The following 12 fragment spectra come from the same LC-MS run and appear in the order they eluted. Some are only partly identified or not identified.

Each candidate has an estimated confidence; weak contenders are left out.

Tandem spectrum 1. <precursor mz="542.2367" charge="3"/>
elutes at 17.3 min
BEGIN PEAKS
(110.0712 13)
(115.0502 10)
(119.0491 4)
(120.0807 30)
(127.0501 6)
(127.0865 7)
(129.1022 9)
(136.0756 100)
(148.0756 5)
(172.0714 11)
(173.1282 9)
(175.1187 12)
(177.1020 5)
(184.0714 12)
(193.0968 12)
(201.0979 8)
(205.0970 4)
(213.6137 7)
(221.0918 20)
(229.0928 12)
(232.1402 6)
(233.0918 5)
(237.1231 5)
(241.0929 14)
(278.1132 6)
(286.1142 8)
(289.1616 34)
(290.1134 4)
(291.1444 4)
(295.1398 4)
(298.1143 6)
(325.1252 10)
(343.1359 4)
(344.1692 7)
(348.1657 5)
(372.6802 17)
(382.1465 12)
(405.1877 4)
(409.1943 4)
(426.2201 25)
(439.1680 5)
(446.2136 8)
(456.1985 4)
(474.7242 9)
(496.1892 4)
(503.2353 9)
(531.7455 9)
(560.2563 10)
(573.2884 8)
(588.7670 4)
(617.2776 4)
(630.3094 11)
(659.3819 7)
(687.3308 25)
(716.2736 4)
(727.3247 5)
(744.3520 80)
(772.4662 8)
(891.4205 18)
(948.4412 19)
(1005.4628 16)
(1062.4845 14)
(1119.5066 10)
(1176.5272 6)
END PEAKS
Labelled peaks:
ion	m/z
y3	289.16
y7	687.33
y7++	344.17
y8	744.35
y8++	372.68
y11	1005.46
y11++	503.24
y12	1062.48
y12++	531.75
y13	1119.51
y13++	560.26
y14	1176.53
y14++	588.77
y15++	617.28
b2	221.09
b3	278.11
y2-H2O	115.05
y8-NH3	727.32
a2	193.10
int(GGG)	172.07
int(GF-CO)	177.10
int(GF)	205.10
int(GGGG)	229.09
imm. H	110.07
imm. F	120.08
imm. Y	136.08
Hits: {"YGGGGGGGGFGGGFHGGRGG": 0.90, "YGGGGGGGGGFGGFHGGRGG": 0.10}
Monoisotopic mass: 1623.6927 Da
Matched intensity: 61%
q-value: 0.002
Protein match: Uncharacterized protein (O3P69_006056, A0AAW0U7Y3)
Neutral mass: 1623.688 Da
Order not fixed by the main ion series: Y1-G2, F10-G12, F14-G17, R18-G20

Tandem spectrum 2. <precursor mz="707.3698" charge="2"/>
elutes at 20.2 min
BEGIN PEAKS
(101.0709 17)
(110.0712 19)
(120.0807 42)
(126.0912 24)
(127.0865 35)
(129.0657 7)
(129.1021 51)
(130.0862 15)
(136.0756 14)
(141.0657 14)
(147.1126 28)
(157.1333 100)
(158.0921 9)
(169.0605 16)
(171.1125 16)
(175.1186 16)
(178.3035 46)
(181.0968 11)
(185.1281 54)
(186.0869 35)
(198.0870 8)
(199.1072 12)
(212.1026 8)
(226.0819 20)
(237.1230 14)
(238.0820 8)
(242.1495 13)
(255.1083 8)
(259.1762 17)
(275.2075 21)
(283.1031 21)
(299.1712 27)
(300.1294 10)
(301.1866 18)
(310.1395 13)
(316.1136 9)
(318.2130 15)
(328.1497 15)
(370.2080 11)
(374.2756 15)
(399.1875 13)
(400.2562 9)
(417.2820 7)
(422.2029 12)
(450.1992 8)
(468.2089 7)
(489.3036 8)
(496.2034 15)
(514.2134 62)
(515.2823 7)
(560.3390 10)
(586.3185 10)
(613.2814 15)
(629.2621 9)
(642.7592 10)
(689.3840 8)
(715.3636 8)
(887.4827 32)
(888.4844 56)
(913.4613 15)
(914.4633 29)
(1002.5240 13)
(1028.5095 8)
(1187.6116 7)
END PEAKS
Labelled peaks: none made
Hits: no peptide assigned
Neutral mass: 1412.725 Da

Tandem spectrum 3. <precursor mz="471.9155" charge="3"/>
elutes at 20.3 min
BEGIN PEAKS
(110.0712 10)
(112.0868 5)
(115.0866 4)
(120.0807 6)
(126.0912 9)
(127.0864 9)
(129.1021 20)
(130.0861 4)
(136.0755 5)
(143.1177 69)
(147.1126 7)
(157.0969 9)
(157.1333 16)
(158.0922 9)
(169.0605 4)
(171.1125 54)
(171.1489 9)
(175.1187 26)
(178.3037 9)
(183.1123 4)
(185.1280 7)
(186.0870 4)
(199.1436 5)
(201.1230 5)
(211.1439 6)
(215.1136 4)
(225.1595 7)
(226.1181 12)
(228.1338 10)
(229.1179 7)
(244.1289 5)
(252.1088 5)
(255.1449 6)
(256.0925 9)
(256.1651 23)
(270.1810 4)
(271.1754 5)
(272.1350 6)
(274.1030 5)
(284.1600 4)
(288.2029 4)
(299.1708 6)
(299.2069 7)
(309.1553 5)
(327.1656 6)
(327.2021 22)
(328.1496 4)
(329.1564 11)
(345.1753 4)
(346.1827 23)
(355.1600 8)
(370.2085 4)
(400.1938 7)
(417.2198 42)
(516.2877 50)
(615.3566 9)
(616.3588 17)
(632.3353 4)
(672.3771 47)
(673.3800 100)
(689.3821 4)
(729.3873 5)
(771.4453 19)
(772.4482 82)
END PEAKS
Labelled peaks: none made
Hits: unknown
Neutral mass: 1412.725 Da

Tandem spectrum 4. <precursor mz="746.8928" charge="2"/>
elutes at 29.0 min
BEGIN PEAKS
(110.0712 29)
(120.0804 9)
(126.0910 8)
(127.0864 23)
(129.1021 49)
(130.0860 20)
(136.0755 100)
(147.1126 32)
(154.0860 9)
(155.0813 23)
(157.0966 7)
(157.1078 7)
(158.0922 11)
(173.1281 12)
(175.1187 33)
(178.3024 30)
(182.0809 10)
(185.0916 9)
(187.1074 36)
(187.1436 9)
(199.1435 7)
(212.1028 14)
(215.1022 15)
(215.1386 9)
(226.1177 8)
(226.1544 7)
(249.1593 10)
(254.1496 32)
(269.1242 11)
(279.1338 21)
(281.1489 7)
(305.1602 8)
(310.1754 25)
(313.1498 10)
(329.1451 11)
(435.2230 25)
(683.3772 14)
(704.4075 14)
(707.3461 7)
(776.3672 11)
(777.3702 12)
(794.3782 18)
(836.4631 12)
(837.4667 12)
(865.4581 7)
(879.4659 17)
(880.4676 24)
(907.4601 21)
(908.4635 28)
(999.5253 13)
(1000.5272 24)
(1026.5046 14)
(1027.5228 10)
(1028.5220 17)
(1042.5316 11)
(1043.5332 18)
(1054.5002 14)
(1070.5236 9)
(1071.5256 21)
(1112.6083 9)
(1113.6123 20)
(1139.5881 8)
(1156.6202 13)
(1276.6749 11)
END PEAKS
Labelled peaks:
ion	m/z
y1	147.11
y2	310.18
b5	707.35
b6	794.38
b7	907.46
b8	1070.52
y1-H2O	129.10
y1-NH3	130.09
b6-H2O	776.37
a7	879.47
a8	1042.53
imm. Y	136.08
Hits: {"RK[+43.0058]ESYSIYIYK": 0.90}
Monoisotopic mass: 1491.7722 Da
Matched intensity: 29%
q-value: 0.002
Neutral mass: 1491.771 Da
Order not fixed by the main ion series: R1-Y5

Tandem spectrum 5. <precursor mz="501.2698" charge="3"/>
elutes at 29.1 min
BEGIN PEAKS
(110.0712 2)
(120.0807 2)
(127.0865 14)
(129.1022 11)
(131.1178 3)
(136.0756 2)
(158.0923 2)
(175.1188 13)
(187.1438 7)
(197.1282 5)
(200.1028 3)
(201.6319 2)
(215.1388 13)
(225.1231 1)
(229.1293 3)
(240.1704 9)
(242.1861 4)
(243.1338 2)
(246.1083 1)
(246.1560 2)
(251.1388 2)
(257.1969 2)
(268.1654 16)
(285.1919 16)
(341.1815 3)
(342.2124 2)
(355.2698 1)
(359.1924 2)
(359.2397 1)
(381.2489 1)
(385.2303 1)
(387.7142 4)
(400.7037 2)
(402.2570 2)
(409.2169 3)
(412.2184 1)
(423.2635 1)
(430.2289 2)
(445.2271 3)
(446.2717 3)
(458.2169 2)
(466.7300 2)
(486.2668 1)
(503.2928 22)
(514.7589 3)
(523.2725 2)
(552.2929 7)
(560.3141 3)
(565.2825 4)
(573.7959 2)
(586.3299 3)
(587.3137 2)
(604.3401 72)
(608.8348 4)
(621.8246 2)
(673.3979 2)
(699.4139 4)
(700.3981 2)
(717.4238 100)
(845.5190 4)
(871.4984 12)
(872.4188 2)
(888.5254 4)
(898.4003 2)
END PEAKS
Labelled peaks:
ion	m/z
y1	175.12
y3	402.26
y3++	201.63
y6++	409.22
y7++	466.73
y8++	523.27
y9++	573.80
b2	243.13
y1-NH3	158.09
y3-NH3	385.23
y6-NH3++	400.70
y7-NH3++	458.22
y8-NH3++	514.76
y9-NH3++	565.28
y10-NH3++	621.82
b2-H2O	225.12
a2	215.14
Hits: {"ELLTLDEK[+43.0058]DARR": 0.25}
Neutral mass: 1500.788 Da

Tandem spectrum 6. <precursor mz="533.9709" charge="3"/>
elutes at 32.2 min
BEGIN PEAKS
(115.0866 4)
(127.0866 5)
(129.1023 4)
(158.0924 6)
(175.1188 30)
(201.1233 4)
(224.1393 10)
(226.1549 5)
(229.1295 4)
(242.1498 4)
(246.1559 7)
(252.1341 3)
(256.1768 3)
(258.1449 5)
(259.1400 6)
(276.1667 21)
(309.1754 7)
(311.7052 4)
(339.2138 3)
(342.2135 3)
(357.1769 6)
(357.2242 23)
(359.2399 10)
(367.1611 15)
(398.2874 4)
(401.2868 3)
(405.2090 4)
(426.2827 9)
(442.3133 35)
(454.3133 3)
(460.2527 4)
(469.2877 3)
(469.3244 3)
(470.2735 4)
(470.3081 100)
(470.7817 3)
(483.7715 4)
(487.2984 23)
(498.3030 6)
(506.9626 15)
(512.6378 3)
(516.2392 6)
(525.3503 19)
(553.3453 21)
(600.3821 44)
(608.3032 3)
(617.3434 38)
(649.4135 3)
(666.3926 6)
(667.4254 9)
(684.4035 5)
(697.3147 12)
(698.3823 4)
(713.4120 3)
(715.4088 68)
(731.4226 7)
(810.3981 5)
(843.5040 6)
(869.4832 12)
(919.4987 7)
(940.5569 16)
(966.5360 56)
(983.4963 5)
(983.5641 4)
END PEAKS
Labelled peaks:
ion	m/z
y1	175.12
y2	246.16
y3	359.24
y4	487.30
y5	600.38
y6	715.41
y8	983.56
b2	256.18
b3	357.22
b4	470.31
b5	617.34
b5++	309.18
y1-NH3	158.09
y2-NH3	229.13
y3-NH3	342.21
y4-H2O	469.29
y4-NH3	470.27
y6-NH3	698.38
y7-NH3	869.48
y8-NH3	966.54
y8-NH3++	483.77
b3-H2O	339.21
b5-CH4SO	553.35
b8-NH3	983.50
a4	442.31
p-CH4SO+++	512.64
int(VT)	201.12
int(IQ)	242.15
int(DIQ)	357.18
Hits: {"RVTIM[+15.9949]PK[+43.0058]DIQLAR": 0.85}
Monoisotopic mass: 1598.8926 Da
Matched intensity: 69%
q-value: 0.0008
Neutral mass: 1598.891 Da
Order not fixed by the main ion series: R1-V2, P6-K7

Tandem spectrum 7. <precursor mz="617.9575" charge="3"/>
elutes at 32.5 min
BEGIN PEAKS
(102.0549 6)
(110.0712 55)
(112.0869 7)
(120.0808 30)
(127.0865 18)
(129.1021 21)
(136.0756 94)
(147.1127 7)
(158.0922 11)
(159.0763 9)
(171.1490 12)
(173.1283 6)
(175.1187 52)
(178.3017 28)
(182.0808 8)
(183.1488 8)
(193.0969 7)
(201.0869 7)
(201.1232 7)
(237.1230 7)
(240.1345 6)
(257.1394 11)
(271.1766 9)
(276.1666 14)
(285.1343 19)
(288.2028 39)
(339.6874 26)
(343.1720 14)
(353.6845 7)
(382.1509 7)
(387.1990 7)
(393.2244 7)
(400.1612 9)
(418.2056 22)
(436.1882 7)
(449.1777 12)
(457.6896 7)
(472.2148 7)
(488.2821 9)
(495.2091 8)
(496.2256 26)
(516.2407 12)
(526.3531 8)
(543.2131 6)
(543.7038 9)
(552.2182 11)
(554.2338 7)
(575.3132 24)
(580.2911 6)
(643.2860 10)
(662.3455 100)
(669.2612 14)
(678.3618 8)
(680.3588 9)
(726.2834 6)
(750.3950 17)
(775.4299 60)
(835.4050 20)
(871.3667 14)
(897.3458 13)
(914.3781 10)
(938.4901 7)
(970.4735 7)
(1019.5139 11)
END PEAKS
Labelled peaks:
ion	m/z
y1	175.12
y2	288.20
y4	488.28
y5	575.31
y6	662.35
y7	775.43
y8	938.49
b2	285.13
b3	400.16
b8	914.38
b8++	457.69
y1-NH3	158.09
y2-NH3	271.18
b3-H2O	382.15
b4-NH3	554.23
b5-NH3	669.26
b6-NH3	726.28
b8-NH3	897.35
b8-NH3++	449.18
a2	257.14
int(SA)	159.08
int(IS-CO)	173.13
int(AE)	201.09
int(IS)	201.12
imm. E	102.05
imm. H	110.07
imm. R-NH3	112.09
imm. F	120.08
imm. Y	136.08
Hits: {"HFDK[+43.0058]DGNGYISSAELR": 0.85}
Monoisotopic mass: 1850.8547 Da
Matched intensity: 61%
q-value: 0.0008
Neutral mass: 1850.851 Da
Order not fixed by the main ion series: H1-F2, K4-G8, A13-E14

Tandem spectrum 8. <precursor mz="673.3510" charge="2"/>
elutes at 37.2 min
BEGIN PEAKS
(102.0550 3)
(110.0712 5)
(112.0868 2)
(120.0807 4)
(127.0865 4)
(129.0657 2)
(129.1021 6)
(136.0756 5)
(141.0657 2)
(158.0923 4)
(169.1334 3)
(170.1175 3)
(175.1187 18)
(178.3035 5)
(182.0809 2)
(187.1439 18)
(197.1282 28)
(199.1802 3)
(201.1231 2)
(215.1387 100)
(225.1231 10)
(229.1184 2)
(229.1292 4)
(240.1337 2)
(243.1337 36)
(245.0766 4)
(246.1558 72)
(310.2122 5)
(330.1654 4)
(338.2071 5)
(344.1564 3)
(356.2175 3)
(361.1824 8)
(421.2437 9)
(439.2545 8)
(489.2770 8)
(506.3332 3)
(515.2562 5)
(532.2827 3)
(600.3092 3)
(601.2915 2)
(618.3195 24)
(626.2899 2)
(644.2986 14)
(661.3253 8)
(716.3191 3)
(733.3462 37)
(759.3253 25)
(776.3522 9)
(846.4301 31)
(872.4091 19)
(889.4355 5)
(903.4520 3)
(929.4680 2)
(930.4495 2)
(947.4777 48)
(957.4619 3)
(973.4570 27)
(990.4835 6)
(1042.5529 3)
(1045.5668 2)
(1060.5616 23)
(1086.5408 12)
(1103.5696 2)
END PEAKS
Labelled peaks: none made
Hits: unknown
Neutral mass: 1344.687 Da

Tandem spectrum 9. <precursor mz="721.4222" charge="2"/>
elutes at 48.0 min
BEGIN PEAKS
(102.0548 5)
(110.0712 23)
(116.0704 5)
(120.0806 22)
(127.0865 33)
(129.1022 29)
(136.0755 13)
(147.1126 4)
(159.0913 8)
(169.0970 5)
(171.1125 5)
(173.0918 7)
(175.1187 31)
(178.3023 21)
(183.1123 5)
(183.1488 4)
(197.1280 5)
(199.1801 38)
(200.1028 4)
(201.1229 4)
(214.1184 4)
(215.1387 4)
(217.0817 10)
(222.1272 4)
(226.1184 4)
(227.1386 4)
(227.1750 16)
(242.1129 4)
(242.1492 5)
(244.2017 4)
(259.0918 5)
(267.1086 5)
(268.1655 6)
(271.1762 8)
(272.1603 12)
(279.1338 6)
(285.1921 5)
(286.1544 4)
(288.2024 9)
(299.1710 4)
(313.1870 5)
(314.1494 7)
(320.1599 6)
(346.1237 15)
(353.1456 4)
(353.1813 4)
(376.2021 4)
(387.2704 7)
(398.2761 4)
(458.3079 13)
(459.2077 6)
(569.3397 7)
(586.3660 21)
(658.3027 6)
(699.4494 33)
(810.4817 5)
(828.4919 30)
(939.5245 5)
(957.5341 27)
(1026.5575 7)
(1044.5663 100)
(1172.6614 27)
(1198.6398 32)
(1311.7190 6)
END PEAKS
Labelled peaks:
ion	m/z
y1	175.12
y2	288.20
y3	387.27
y4	458.31
y5	586.37
y6	699.45
y7	828.49
y8	957.53
y9	1044.57
b2	227.18
b3	398.28
y2-NH3	271.18
y5-NH3	569.34
y7-H2O	810.48
y8-H2O	939.52
y9-H2O	1026.56
y10-NH3	1198.64
y11-NH3	1311.72
a2	199.18
int(AV)	171.11
int(QA)	200.10
int(SE)	217.08
int(IQ)	242.15
int(EE)	259.09
int(LK[+43.0058])	285.19
int(QAV)	299.17
int(IQA)	313.19
int(SEE)	346.12
int(SEEI)	459.21
imm. E	102.05
Hits: {"ILK[+43.0058]SEEIQAVLR": 0.90}
Monoisotopic mass: 1440.8300 Da
Matched intensity: 61%
Protein match: Large ribosomal subunit protein uL4 C-terminal domain-containing protein (O3P69_004370, A0AAW0UD84)
Neutral mass: 1440.830 Da
Order not fixed by the main ion series: none

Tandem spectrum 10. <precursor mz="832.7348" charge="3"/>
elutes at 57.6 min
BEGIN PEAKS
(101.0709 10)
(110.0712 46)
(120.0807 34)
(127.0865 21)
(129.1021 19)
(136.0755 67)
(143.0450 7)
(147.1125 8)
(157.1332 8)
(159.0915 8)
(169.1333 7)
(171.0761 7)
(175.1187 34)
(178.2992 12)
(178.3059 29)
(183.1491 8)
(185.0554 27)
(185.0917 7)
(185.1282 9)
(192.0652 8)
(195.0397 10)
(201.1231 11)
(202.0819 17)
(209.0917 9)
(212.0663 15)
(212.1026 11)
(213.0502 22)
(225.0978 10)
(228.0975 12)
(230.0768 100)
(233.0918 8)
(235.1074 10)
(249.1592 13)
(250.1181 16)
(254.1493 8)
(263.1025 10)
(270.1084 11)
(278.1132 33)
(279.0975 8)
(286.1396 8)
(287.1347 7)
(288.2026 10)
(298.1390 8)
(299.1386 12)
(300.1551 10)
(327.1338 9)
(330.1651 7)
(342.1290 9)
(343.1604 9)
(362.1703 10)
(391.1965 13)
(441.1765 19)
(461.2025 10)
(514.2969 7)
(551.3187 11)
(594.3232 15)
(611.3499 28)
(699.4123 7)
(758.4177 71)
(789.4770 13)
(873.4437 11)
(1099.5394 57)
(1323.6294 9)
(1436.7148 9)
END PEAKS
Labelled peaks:
ion	m/z
y1	175.12
y4	514.30
y5	611.35
y6	758.42
y7	873.44
y9	1099.54
y11	1323.63
y12	1436.71
b2	230.08
b3	343.16
y2-NH3	287.13
y5-NH3	594.32
b2-H2O	212.07
b2-NH3	213.05
a2	202.08
int(LS)	201.12
int(SH)	225.10
int(DF-CO)	235.11
int(YN-CO)	250.12
int(DF)	263.10
int(YN)	278.11
int(YY-CO)	299.14
int(YY)	327.13
int(PED)	342.13
int(NIY)	391.20
int(YYN)	441.18
imm. H	110.07
imm. F	120.08
imm. Y	136.08
Hits: {"DNIYYNYILSHPEDFPPIER via the M+1 peak": 0.99}
Monoisotopic mass: 2494.1805 Da
Matched intensity: 65%
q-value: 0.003
Protein match: NADH dehydrogenase [ubiquinone] 1 subunit C2 (O3P69_017206, A0AAW0TZ57)
Neutral mass: 2495.183 Da (M+1 peak)
Order not fixed by the main ion series: D1-N2, Y4-I8, S10-H11, P12-E13, P17-E19

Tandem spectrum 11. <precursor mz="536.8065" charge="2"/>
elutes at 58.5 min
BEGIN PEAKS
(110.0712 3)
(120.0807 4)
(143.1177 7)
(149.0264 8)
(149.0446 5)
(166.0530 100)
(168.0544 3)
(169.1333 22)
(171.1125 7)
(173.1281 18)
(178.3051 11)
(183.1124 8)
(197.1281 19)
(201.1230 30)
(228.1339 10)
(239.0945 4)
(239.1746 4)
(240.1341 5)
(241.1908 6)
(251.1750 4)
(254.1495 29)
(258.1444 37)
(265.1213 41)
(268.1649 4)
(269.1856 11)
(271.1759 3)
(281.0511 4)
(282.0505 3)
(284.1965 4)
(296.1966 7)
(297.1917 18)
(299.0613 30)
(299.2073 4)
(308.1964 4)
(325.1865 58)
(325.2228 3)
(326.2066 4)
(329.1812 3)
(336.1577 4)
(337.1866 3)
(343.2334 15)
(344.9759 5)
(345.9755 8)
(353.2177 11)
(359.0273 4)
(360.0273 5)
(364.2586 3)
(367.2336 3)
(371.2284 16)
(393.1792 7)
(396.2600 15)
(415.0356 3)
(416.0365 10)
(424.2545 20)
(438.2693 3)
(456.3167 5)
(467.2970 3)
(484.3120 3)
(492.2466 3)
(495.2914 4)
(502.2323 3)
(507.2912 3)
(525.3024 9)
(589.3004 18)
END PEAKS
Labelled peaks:
ion	m/z
y1	166.05
y2	265.12
y3	336.16
y4	393.18
y5	492.25
y6	589.30
b2	201.12
b4	371.23
b5	484.31
y4-CH4SO	329.18
y6-CH4SO	525.30
b2-H2O	183.11
b3-H2O	296.20
b4-H2O	353.22
a2	173.13
a4	343.23
a5	456.32
int(VGA)	228.13
int(SLG-H2O)	240.13
int(PVG)	254.15
int(SLG)	258.14
int(GLP)	268.16
int(LGL)	284.20
int(PVGA)	325.19
int(GLPV)	367.23
int(PVGAV)	424.25
Hits: {"ISLGLPVGAVM[+15.9949]": 0.99}
Monoisotopic mass: 1071.5998 Da
Matched intensity: 64%
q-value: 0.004
Protein match: Large ribosomal subunit protein uL14 (O3P69_015865, A0AAW0T914)
Neutral mass: 1071.598 Da
Order not fixed by the main ion series: I1-S2, L3-G4

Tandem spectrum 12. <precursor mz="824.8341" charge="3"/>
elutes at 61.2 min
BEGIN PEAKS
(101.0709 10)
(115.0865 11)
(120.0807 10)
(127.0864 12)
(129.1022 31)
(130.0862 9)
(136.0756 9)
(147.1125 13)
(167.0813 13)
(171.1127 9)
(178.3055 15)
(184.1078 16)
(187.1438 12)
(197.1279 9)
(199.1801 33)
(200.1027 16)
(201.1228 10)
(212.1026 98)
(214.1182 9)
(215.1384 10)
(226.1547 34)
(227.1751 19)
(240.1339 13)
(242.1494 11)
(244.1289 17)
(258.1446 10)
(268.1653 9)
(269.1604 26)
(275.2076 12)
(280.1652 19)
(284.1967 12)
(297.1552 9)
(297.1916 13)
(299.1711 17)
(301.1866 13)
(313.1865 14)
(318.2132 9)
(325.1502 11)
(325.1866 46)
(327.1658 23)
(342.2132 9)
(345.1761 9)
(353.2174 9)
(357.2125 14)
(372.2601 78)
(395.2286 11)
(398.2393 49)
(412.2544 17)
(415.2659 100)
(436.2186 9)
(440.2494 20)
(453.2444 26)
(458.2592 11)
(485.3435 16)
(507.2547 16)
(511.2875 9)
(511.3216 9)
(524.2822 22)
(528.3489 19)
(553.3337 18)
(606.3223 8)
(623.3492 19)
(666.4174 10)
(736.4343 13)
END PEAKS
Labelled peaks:
ion	m/z
y1	147.11
y2	318.21
y3	415.27
y4	528.35
b2	227.18
y1-H2O	129.10
y1-NH3	130.09
y2-NH3	301.19
y3-NH3	398.24
y4-NH3	511.32
b4-H2O	353.22
b6-H2O	553.33
b7-H2O	666.42
a2	199.18
int(GGV)	214.12
int(LSG-H2O)	240.13
int(SGV)	244.13
int(LSG)	258.14
int(AVL)	284.20
int(QAV)	299.17
int(IAQ)	313.19
int(LPN)	325.19
int(SGVT)	345.18
int(LSGV)	357.21
int(IQAV)	412.25
int(PNIQ)	453.24
int(PNIQA)	524.28
int(PNIQAV)	623.35
imm. Q	101.07
Hits: {"LLSGVTIAQGGVLPNIQAVLLPK[+43.0058]K": 0.25, "LLSGVTIAQGGVLPNIQAVLLPKK[+43.0058]": 0.05}
Neutral mass: 2471.480 Da

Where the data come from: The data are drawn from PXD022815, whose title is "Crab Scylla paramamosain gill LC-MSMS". Biological source: Scylla paramamosain. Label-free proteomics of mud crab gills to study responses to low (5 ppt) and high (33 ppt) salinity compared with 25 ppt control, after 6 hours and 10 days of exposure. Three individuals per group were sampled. Digestion protease: trypsin. These are HCD spectra acquired on Orbitrap Fusion Lumos.